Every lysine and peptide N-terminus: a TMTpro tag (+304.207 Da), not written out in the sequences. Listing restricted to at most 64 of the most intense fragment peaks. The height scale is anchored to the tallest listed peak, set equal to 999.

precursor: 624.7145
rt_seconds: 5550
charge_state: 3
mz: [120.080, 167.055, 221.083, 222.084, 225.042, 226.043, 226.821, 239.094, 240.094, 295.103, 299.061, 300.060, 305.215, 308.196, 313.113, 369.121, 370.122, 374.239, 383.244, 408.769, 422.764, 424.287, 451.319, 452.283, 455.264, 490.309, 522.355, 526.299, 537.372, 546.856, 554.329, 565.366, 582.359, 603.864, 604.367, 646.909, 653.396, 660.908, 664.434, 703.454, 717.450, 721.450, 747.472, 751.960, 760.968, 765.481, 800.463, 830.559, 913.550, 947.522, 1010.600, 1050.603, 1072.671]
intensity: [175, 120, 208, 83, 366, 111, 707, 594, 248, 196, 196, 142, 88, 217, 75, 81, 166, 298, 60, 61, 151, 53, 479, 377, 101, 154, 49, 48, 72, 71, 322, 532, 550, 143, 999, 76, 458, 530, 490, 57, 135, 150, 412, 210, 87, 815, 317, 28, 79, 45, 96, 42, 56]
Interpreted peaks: 451.32 y1 +K, 582.36 y2 +M, 653.40 y3 +A, 800.46 y4 +F, 913.55 y5 +L, 1010.60 y6 +P, 554.33 y7²⁺ +P, 452.28 b1 +F, 565.37 b2 +I, 664.43 b3 +V, 765.48 b4 +T, 1072.67 b7 +PPL, 747.47 b4-H2O, 424.29 a1, 537.37 a2, 308.20 internal PPL, 455.26 internal PPLF, 526.30 internal PPLFA, 120.08 imm F, 305.22 whole tag
Putative IDs: {"FIVTPPLFAMK": 0.99}
Modified residues: only the fixed ones
Formula: C79[13C]14H148N14[15N]4O19S
Cleavages seen: 10 of 10
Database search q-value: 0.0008
Measured neutral mass: 1871.122 Da

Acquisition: Proteolysis was carried out with trypsin. Measurements were performed with Orbitrap Fusion Lumos as the instrument.